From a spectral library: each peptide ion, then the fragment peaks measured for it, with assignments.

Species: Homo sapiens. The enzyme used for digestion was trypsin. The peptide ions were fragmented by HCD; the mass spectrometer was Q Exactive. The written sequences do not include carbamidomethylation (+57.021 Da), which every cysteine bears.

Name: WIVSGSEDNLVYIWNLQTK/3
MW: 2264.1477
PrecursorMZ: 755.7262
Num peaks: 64
159.0914 74 W immonium
170.0602 13
170.0927 10
173.0922 17
173.1284 31
175.1190 37
183.1490 52
185.0920 11
185.1644 14 internal IV-CO
197.1277 12
199.1064 10
200.1018 11
200.1398 34 internal NL-CO
201.1234 34
211.1438 37
213.0873 12
213.1601 16 internal IV
215.1391 35
228.1347 30 internal NL
229.1177 17
230.0767 15 internal DN
230.1133 13 internal QT
235.1435 10 internal VY-CO
243.1341 18
244.1656 17
246.9616 15
248.1600 12 y2
249.1594 17
255.1495 17
263.1395 11 internal VY
272.1770 82 a2
288.2035 10
300.1722 52 b2
301.1298 16 internal WN
340.1867 40
342.2004 16
358.2085 35 y3-H2O
376.2213 15 y3
384.5707 13
414.2125 35 internal IWN
453.2745 13
459.7197 10
489.3019 37 y4
582.3107 41
603.3447 39 y5
611.3409 14
703.2807 9
757.3320 9
785.3391 10
789.4230 100 y6
853.4564 10
854.4691 13
874.3898 11 b8
902.5081 36 y7
916.4575 10
970.4310 13 b9-H2O
988.4409 31 b9
996.0348 10
1048.5582 10 y8-NH3
1053.5718 13
1065.5685 73 y8
1101.5304 31 b10
1165.6674 13
1362.6185 10
Assignment confidence: 99%

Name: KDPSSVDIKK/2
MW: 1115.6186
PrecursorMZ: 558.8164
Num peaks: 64
84.0450 8
84.0814 62 K-NH3 immonium
86.0970 17 L/I immonium
101.0714 9
101.1077 7 a1
102.0554 4
110.0716 36
112.0874 3
115.0868 2
120.0812 2
129.1023 100 y1-H2O
130.0863 13 y1-NH3
136.0756 10
143.1179 13
147.1128 20 y1
148.0761 3
157.0974 2
166.0611 2
173.1285 6
175.1190 12
185.0918 4
187.1441 17
193.0970 14
199.1084 3
209.0918 7
211.1201 4
215.1393 5
225.0990 3
226.1188 16 b2-H2O
227.1029 5 b2-NH3
239.1143 3
242.1862 3
244.1292 15 b2
258.1450 5
267.1087 2
275.2077 7 y2
284.1020 4
285.1356 3
301.1277 2
303.2127 4
369.1934 3
388.2920 7 y3
413.2159 2
437.2560 8 y8^2
468.2072 4
486.2175 12 internal PSSVD
494.2653 23
549.3157 3
549.8062 4 parent-H2O^2
599.3085 6
601.2401 3
689.4181 3 y6
691.3534 3
727.4005 3
729.3410 5 b7
737.3761 3
776.4504 6 y7
805.4008 3
813.4115 4
842.4222 2 b8
855.4938 3 y8-H2O
873.5038 27 y8
900.4322 3
988.5299 6 y9
Assignment confidence: 99%

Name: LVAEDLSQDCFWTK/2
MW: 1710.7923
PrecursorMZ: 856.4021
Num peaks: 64
120.0810 80 F immonium
129.1023 60 y1-H2O
130.0650 7
130.0860 20 y1-NH3
136.0756 60
147.1127 35 y1
159.0914 14 W immonium
171.1129 14
173.0917 14
173.1281 6
175.1194 35
183.1125 7
185.0924 7
185.1276 6
185.1649 100 a2
201.0870 21
201.1231 30
212.1029 8
213.0865 18
213.1597 70 b2
214.1548 63
215.1027 14
215.1388 15
228.1341 13
229.1182 20
233.1641 19
234.1234 19
242.1498 27
243.1342 15
245.0767 13
248.1602 19 y2
261.1600 8
265.1188 6
284.1966 15 b3
311.1713 23
316.1130 25 internal AED
316.1477 7 internal DLS
328.1872 7
329.1867 15
382.2086 28
400.2186 7
434.2405 18 y3
701.3954 17
741.3348 21 y5
785.3557 7
830.4333 15
984.4340 6
1011.5137 21
1012.5363 7
1057.5681 13
1063.5637 8
1071.4559 34 y8
1126.5487 7
1154.6157 97
1184.5415 6 y9
1197.5935 29
1255.6664 20
1299.5645 16 y10
1310.6797 13
1384.6987 14
1468.7493 14
1469.7289 8
1499.6555 15 y12
1500.6333 13
Assignment confidence: 99%

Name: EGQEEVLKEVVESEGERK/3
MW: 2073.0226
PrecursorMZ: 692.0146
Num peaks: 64
147.1127 26 y1
148.0756 23
159.0916 17
169.0602 15 b2-H2O
169.0972 11
171.0764 14
171.1128 14
175.1193 39
183.1133 11
185.0918 17
185.1648 20
186.0869 15
186.1234 23
187.1438 17
193.0972 100
199.0712 9
200.1402 9
201.1230 20
213.0870 14
213.1598 11
218.1503 21
226.1191 21
229.1180 17
240.1347 8
242.1133 10
258.1083 15
258.1452 10
272.1732 9
284.1244 9
285.1554 8
286.1399 9
294.1813 10
297.1197 25 b3-H2O
351.2043 10
430.2309 25
464.2889 22
474.2196 8
489.2787 18 y4
555.2057 12 b5-H2O
577.2591 10
589.2514 10
609.3333 11
618.3248 15 y5
639.3215 8
642.3071 17
654.2742 12 b6-H2O
661.3644 9
705.3513 32 y6
709.3508 12
710.3636 13
834.3931 40 y7
866.9165 10
875.4306 15
880.4598 10 y15^2
893.4470 10
910.4525 12
933.4620 26 y8
947.4962 9
1008.5634 14
1024.4976 12 b9-H2O
1032.5326 14 y9
1107.5209 18
1161.5709 16 y10
1171.5333 9
Assignment confidence: 99%

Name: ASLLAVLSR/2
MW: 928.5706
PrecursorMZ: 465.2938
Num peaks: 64
69.0707 1
70.0659 17
72.0815 14 V immonium
74.0608 4
84.0451 4
84.0814 8
86.0970 100 L/I immonium
87.0557 6
88.0398 3
96.9950 1
101.0713 3
102.0552 4
110.0716 7
112.0870 1 R-NH3 immonium
120.0810 28
129.1024 14
130.0868 5
131.0816 1 a2
136.0755 8
141.1028 2
143.1180 1
147.1128 8
155.1175 4
156.1021 1
157.1337 5 internal LA-CO
158.0925 2 y1-NH3
159.0768 3 b2
159.0918 3
170.0599 2
173.1286 3 internal SL-CO
175.1189 12 y1
183.1132 3 internal SL-H2O
183.1492 2
185.1289 3 internal LA
185.1646 2
187.1079 1
197.1284 3
199.1803 7 internal LL-CO
200.1394 13
201.1236 11 internal SL
211.1439 1
214.0861 1
215.1392 3
227.1755 3 internal LL
229.1178 1
233.1311 4
233.1651 7
243.1331 4
254.1492 8 b3-H2O
261.1597 1
262.1498 1 y2
272.1625 3 b3
284.1977 1 internal LAV
288.2022 1
294.1805 2
311.1726 2
362.0243 1
375.2368 4 y3
458.2489 1
474.3011 7 y4
545.3399 17 y5
556.3461 1
658.4248 8 y6
700.3699 2
Assignment confidence: 99%